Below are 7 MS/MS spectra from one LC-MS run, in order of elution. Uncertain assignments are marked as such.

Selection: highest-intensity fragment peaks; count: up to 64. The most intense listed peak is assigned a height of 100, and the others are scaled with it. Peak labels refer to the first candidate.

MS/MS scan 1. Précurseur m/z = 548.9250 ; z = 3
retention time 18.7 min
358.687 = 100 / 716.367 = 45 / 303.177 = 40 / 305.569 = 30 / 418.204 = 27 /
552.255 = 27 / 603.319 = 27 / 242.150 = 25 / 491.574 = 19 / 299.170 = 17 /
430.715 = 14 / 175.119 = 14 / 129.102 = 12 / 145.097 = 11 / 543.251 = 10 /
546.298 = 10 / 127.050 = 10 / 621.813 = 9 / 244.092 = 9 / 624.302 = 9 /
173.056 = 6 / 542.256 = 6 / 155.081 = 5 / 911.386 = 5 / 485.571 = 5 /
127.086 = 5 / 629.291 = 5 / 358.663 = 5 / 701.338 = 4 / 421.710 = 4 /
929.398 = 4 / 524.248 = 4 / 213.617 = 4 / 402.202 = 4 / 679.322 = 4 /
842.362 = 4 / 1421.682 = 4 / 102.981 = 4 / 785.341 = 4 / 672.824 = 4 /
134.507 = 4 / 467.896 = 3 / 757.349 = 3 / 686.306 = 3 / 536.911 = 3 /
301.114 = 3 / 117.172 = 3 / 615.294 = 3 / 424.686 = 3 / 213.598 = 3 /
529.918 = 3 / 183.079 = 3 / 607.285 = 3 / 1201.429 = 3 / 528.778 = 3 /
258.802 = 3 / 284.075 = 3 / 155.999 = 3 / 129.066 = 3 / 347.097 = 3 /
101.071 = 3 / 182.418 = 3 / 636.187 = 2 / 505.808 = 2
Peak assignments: y(1) (175.119), y(3) (303.177), y(4) (418.204), y(5) (546.298), y(6) (603.319), y(7) (716.367), y(7)²⁺ (358.687), y(8)²⁺ (402.202), y(9)²⁺ (430.715), y(12)²⁺ (552.255), y(14)²⁺ (672.824), y(15)²⁺ (701.338), y(15)³⁺ (467.896), y(16)³⁺ (491.574), y(17)³⁺ (529.918), b(2) (173.056), b(3) (244.092), b(4) (301.114), b(6) (542.256), b(9) (785.341), b(10) (842.362), b(11) (929.398), y(9)-H2O²⁺ (421.710), b(6)-H2O (524.248), b(11)-H2O (911.386), a(9) (757.349), prec-NH3³⁺ (543.251), AG-CO internal (101.071), AG internal (129.066), P(ox)K internal (242.150), GP(ox)K internal (299.170)
Sequences that fit:
1. GDAGP(ox)KGADGSP(ox)GKDGAR [55%]
2. none of these [45%]

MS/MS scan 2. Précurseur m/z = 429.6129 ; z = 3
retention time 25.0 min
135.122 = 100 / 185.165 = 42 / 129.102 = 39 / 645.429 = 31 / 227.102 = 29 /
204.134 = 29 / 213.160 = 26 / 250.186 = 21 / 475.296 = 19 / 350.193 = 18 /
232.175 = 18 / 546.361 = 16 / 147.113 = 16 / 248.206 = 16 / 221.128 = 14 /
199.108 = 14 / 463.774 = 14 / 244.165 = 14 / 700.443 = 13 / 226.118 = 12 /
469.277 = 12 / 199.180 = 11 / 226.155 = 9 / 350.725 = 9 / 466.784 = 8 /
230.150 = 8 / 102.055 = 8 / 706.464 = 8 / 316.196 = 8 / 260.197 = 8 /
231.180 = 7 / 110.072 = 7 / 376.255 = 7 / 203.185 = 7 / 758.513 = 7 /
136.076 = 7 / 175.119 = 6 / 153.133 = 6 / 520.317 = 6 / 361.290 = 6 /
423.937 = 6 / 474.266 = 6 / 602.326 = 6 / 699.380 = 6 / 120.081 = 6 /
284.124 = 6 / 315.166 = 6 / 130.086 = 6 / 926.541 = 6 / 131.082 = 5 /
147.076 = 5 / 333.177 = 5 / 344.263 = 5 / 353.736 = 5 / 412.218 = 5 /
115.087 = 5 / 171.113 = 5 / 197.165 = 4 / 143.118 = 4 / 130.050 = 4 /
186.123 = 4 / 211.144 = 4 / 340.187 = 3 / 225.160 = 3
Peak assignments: -
Sequences that fit: no peptide assigned

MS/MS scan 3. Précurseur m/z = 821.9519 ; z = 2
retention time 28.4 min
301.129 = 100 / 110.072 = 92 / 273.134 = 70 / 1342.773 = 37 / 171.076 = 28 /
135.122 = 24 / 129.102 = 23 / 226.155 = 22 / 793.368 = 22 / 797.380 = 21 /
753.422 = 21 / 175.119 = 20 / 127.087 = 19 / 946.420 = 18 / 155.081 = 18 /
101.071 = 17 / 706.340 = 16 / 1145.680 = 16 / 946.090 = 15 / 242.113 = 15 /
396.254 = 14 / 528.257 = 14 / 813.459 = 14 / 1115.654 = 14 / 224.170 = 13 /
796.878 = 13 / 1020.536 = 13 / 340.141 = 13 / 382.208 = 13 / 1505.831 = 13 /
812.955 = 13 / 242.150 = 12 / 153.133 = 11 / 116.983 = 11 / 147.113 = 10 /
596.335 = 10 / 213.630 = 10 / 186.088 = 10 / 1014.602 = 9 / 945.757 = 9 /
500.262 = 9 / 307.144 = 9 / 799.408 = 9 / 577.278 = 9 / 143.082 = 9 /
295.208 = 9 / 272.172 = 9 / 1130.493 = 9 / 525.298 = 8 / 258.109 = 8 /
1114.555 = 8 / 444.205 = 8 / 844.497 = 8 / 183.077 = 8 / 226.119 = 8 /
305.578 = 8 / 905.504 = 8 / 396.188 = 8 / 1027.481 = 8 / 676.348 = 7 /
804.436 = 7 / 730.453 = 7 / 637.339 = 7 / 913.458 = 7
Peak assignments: y(1) (153.133), y(2) (224.170), y(3) (295.208), y(4) (396.254), y(5) (525.298), y(6) (596.335), y(7) (730.453), y(8) (844.497), y(10) (1014.602), y(11) (1115.654), y(14) (1342.773), y(15) (1505.831), y(15)²⁺ (753.422), b(2) (301.129), b(5) (528.257), b(8) (799.408), b(9) (913.458), y(1)-H2O (135.122), b(3)-H2O (340.141), a(2) (273.134), a(5) (500.262), prec-H2O²⁺ (812.955), AA internal (143.082), Imm-H (110.072), prec-H2O²⁺+i (813.459)
Sequences that fit:
1. HYGGLTGLNK(+6)AETAAK(+6) [99%]
Modifications: a heavy SILAC label on K10 and a heavy SILAC label on K16 | Share of listed intensity explained: 52% | Cleavages seen: 12 of 15

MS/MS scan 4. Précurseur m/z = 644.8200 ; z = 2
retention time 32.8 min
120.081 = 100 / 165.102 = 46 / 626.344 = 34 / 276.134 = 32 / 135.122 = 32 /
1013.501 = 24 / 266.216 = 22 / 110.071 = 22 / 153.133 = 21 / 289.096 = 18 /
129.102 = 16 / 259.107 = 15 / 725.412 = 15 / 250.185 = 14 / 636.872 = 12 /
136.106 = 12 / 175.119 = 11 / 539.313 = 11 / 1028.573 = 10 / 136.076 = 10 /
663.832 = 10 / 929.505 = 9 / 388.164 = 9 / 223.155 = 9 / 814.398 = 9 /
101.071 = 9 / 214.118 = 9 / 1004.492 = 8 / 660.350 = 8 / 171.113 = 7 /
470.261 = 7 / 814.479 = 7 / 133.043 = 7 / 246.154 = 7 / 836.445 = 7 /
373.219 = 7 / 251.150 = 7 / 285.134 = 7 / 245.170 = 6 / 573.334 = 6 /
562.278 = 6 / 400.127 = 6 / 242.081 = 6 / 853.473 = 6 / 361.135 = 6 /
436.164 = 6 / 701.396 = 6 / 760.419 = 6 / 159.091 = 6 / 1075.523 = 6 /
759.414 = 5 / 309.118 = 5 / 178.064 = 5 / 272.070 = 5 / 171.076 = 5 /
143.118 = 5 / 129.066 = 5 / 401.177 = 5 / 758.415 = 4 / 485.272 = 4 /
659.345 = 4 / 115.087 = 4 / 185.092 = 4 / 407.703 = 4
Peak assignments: y(1) (153.133), y(2) (266.216), y(5) (539.313), y(6) (626.344), y(7) (725.412), y(8) (853.473), y(9) (1013.501), b(2) (276.134), b(3) (436.164), y(1)-H2O (135.122), y(1)-NH3 (136.106), y(8)-NH3 (836.445), y(10)-H2O²⁺ (562.278), b(2)-NH3 (259.107), QC(cam) internal (289.096), SGTD internal (361.135), C(cam)QV internal (388.164), Imm-Q (101.071), Imm-F (120.081), Imm-C(cam) (133.043)
Sequences that fit:
1. FQC(cam)QVSGTDLK(+6) [99%]
Modifications: carbamidomethylation on C3 and a heavy SILAC label on K11 | Share of listed intensity explained: 52% | Cleavages seen: 7 of 10

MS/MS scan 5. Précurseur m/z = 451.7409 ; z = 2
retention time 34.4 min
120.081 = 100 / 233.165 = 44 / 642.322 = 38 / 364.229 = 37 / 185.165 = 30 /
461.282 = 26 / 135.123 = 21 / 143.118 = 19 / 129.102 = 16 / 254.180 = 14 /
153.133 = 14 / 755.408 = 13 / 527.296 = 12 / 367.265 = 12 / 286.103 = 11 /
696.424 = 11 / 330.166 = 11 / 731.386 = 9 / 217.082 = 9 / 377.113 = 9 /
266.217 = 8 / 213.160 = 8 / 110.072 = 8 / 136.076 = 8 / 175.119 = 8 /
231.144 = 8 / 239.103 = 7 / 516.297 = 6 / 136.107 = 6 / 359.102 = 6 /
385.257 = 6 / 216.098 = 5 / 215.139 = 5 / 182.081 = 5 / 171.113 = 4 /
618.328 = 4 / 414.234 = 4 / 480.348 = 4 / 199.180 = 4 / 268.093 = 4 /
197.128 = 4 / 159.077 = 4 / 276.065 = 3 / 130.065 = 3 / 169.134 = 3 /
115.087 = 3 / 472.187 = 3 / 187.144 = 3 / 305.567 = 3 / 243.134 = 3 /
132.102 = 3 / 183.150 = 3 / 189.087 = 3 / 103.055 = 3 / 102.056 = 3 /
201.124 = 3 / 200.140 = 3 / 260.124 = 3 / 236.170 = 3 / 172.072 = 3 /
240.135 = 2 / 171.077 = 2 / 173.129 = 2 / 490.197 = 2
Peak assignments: y(1) (153.133), y(2) (266.217), y(3) (367.265), y(4) (527.296), y(5) (642.322), y(6) (755.408), y(1)-H2O (135.123), y(1)-NH3 (136.107), a(2) (233.165), DC(cam)T-H2O internal (359.102), DC(cam)T internal (377.113), IDC(cam)T internal (490.197), Imm-F (120.081)
Sequences that fit:
1. FIDC(cam)TLK(+6) [99%]
Modifications: carbamidomethylation on C4 and a heavy SILAC label on K7 | Share of listed intensity explained: 45% | Cleavages seen: 6 of 6

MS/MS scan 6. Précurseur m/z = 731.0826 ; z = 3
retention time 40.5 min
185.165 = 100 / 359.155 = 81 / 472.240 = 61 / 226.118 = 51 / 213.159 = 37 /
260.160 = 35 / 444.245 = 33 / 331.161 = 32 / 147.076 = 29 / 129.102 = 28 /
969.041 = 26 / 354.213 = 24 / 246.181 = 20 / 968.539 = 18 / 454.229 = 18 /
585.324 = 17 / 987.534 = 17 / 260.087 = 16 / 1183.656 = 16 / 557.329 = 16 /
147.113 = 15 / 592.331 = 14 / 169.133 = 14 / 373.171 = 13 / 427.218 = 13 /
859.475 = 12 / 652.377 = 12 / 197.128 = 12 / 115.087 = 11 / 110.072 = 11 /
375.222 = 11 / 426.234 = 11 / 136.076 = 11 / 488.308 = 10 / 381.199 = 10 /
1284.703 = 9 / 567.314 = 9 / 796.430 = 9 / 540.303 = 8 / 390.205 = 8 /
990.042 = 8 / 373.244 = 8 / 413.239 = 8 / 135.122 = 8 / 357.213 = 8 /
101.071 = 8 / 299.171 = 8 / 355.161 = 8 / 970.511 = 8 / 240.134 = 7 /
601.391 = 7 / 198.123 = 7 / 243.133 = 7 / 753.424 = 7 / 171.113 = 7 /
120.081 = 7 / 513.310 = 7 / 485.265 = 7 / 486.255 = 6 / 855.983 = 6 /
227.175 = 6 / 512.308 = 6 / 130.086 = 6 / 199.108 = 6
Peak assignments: y(1) (147.113), y(2) (246.181), y(3) (375.222), y(4) (488.308), y(5) (601.391), y(7) (859.475), y(8) (987.534), y(10) (1183.656), y(10)²⁺ (592.331), y(11) (1284.703), y(17)²⁺ (990.042), b(2) (213.159), y(1)-H2O (129.102), y(1)-NH3 (130.086), y(3)-H2O (357.213), y(8)-NH3 (970.511), y(8)-H2O²⁺ (485.265), a(2) (185.165), PQK internal (354.213), TPVQ internal (426.234), PVQE internal (454.229), Imm-Q (101.071)
Sequences that fit:
1. IVPQKPSR(cit)TPVQEEIIEVK [85%]
2. none of these [15%]
Modifications: citrullination on R8 | Share of listed intensity explained: 37% | Cleavages seen: 10 of 18

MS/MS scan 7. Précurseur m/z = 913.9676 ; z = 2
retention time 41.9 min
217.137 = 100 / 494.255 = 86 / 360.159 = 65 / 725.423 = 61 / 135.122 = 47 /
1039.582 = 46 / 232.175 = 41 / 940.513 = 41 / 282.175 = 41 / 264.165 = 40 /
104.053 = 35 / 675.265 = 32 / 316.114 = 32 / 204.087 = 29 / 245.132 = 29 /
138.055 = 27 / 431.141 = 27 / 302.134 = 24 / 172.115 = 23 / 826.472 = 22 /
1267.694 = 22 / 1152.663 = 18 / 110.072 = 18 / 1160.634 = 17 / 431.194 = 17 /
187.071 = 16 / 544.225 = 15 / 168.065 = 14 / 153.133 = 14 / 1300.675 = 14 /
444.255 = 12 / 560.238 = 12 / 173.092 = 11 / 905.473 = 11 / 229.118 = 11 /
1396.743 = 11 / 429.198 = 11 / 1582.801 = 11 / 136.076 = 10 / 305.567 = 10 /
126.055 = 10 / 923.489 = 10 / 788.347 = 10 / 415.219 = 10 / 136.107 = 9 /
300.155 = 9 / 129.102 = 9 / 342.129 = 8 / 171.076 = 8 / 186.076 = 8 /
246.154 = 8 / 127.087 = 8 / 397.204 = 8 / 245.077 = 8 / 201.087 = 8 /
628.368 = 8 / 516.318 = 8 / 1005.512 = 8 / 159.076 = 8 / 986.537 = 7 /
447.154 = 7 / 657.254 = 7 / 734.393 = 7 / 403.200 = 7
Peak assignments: y(1) (153.133), y(2) (282.175), y(3) (397.204), y(4) (494.255), y(5) (628.368), y(6) (725.423), y(7) (826.472), y(8) (940.513), y(9) (1039.582), y(10) (1152.663), y(11) (1267.694), y(12) (1396.743), y(13)²⁺ (734.393), y(14) (1582.801), b(2) (245.132), b(3) (360.159), b(4) (431.194), b(5) (560.238), b(6) (675.265), b(7) (788.347), y(1)-H2O (135.122), y(1)-NH3 (136.107), y(2)-H2O (264.165), y(8)-NH3 (923.489), b(6)-H2O (657.254), a(2) (217.137), a(4) (403.200), DA-CO internal (159.076), AE-CO internal (173.092), DA internal (187.071), AE internal (201.087), LD internal (229.118), PK(+6) internal (232.175), ED internal (245.077), LDA internal (300.155), DAE internal (316.114), PDE internal (342.129), LDAE internal (429.198), DAED internal (431.141), PK(+6)PD internal (444.255), Imm-M (104.053)
Sequences that fit:
1. MLDAEDIVNTPK(+6)PDEK(+6) [99%]
Modifications: a heavy SILAC label on K12 and a heavy SILAC label on K16 | Share of listed intensity explained: 77% | Cleavages seen: 14 of 15

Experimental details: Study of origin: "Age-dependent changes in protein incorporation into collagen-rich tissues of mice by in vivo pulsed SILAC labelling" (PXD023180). The sample analysed here came from Mus musculus. The sample: treatment: pulsed SILAC heavy lysine diet. The proteins underwent trypsin digestion. The fragments were produced by HCD.